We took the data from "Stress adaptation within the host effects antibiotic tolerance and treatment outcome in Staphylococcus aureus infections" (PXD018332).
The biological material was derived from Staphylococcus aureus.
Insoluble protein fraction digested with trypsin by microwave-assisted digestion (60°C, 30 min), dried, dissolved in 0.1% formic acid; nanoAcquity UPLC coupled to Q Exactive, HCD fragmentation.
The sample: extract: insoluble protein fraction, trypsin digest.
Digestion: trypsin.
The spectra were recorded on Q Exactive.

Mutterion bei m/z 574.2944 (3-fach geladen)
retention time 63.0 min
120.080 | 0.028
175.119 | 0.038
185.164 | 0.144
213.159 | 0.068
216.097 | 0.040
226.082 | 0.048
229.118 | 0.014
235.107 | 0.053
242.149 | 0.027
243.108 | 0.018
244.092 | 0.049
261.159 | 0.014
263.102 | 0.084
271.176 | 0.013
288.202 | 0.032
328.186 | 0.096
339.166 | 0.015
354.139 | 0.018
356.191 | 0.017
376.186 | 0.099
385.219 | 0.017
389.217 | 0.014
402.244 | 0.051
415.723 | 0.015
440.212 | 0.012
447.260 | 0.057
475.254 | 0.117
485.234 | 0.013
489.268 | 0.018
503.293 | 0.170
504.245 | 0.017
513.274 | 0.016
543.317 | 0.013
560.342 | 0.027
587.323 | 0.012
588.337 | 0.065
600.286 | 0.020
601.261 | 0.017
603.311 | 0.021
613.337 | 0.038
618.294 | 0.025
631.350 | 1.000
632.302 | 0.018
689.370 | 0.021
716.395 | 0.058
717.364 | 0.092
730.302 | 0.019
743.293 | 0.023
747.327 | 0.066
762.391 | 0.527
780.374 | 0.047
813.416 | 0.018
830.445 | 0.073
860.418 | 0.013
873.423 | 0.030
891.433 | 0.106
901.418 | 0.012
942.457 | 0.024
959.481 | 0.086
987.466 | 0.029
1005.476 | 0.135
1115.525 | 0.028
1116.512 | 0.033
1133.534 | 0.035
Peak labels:
175.119	y1 +R
288.202	y2 +I
402.244	y3 +N
503.293	y4 +T
631.350	y6 +GA
762.391	y7 +M
891.433	y8 +E
1005.476	y9 +N
1133.534	y10 +Q
213.159	b2 +VI
328.186	b3 +D
475.254	b4 +F
588.337	b5 +L
716.395	b6 +Q
830.445	b7 +N
959.481	b8 +E
271.176	y2-17
385.219	y3-17
613.337	y6-18
873.423	y8-18
987.466	y9-18
1115.525	y10-18
1116.512	y10-17
813.416	b7-17
942.457	b8-17
185.164	a2
447.260	a4
560.342	a5
216.097	int TN
226.082	int NE-18
229.118	int ID
235.107	int DF-28
242.149	int LQ
243.108	int QN
244.092	int NE
261.159	int FL
263.102	int DF
356.191	int LQN
376.186	int IDF
389.217	int FLQ
485.234	int LQNE
489.268	int IDFL
504.245	int DFLQ
120.080	immonium F
Leading candidate: VIDFLQNEMGATNIR (confidence 99%)
Molecular formula: C74H121N21O24S; Monoisotopic mass: 1719.8614 Da; Precursor error: -0.0 ppm; Intensity explained: 88%; Cleavages seen: 12 of 14; Source protein: Isocitrate dehydrogenase [NADP] (icd, P65099); Residues: 165-179; Taxon: Staphylococcus aureus; Measured neutral mass: 1719.861 Da; Stretches of unproven order: V1-I2, G10-A11